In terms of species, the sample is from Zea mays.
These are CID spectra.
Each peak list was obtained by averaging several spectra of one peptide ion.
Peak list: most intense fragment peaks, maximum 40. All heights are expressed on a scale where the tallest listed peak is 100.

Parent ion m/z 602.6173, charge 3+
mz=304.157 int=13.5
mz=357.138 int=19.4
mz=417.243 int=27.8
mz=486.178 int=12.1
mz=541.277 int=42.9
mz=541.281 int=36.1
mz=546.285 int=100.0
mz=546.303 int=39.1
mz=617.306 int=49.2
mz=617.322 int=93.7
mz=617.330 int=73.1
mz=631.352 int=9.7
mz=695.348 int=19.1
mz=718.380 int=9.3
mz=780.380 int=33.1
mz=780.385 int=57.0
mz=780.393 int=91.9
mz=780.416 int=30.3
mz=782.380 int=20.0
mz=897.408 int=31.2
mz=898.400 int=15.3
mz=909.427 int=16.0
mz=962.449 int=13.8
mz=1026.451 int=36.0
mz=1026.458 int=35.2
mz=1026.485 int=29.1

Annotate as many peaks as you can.
y2 (304.16); y3 (417.24); y4 (546.29); y5 (617.32); y6 (780.39); y7 (909.43); b5 (541.28); b7 (695.35); b8 (782.38); b9 (897.41); b10 (1026.46); b7-CH4SO (631.35); b8-CH4SO (718.38); b10-CH4SO (962.45); PGSD internal (357.14); PGSDE internal (486.18); b9 13C (898.40)

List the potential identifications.
1. KPM[+15.9949]PAPGSDEYAELER, probability 99%

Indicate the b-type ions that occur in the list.
b5, b7, b8, b9 and b10.